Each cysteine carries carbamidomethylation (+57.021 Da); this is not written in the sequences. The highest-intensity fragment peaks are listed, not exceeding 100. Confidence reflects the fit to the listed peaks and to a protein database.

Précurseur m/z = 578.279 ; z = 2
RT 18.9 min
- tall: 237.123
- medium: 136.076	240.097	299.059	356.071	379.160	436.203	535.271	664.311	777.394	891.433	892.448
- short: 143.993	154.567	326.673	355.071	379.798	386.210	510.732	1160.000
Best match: TYNIEVSSDK
Estimated confidence: very strong, 99%
Elemental formula: C49H78N12O20
Monoisotopic mass: 1154.5455 Da
Backbone bonds with an ion: 5 of 9
Observed mass: 1154.543 Da
Specificity: one end was not made by the enzyme
Residues the ladder does not order: T1-Y2, S7-K10
Marked peaks: 436.20 (y(4)), 535.27 (y(5) +V), 664.31 (y(6) +E), 777.39 (y(7) +I), 891.43 (y(8) +N), 379.16 (b(3) +TYN), 237.12 (a(2)), 136.08 (imm Y)

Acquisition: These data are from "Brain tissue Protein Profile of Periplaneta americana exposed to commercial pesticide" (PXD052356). The sample derives from Periplaneta americana. Sample conditions: material: brain tissue; treatment: commercial pesticide (Laxman Rekha). Proteolysis was carried out with trypsin. Fragment spectra were generated by HCD and measured on Q Exactive.